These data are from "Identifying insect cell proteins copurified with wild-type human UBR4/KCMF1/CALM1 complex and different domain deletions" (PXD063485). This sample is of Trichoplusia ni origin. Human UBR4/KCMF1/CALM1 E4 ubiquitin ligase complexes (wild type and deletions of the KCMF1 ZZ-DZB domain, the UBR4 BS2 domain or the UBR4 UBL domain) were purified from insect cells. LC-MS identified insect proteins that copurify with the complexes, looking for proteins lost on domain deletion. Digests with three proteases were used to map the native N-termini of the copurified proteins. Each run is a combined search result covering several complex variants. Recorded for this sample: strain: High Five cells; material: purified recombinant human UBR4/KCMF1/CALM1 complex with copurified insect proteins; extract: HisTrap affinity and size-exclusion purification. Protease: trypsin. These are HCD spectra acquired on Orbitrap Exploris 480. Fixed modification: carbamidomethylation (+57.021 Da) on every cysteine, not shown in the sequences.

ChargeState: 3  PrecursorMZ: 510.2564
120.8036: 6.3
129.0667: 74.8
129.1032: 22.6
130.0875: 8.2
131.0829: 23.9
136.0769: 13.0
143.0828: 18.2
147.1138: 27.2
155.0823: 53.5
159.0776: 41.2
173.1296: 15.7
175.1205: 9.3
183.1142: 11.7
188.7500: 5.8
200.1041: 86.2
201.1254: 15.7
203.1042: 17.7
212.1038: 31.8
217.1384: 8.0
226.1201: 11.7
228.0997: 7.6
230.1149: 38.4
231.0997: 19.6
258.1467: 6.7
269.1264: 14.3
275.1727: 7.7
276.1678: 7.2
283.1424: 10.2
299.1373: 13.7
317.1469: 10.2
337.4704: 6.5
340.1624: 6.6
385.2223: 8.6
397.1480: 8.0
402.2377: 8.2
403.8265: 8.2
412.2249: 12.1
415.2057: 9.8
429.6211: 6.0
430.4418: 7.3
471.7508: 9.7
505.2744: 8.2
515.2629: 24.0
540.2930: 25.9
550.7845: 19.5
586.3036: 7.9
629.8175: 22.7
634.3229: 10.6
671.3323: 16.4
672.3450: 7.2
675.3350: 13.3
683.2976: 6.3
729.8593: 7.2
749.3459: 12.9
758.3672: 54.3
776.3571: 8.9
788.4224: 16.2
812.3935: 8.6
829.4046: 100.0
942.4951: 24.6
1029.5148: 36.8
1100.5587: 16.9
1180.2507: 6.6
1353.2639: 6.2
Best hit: AGAASAASIASMHQQK (confident, 99%)
Error: +0.7 ppm | Share of listed intensity explained: 69% | Cleavages seen: 13 of 15 | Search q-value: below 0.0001 | Measured neutral mass: 1527.747 Da | Order not shown by the fragments: A1-G2, H13-Q14
Fragment matches:
129.0667	b2
129.1032	y1-H2O
130.0875	y1-NH3
131.0829	internal AS-CO
143.0828	internal AA
147.1138	y1
159.0776	internal AS
173.1296	internal SI-CO
183.1142	internal SI-H2O
200.1041	b3
201.1254	internal SI
212.1038	internal AAS-H2O
230.1149	internal AAS
258.1467	y2-NH3
275.1727	y2
317.1469	internal SAAS
340.1624	b5-H2O
385.2223	y3-H2O
415.2057	y7++
471.7508	y8++
515.2629	y9++
540.2930	y4
550.7845	y10++
586.3036	y11++
629.8175	y12++
671.3323	y5
758.3672	y6
829.4046	y7
942.4951	y8
1029.5148	y9
1100.5587	y10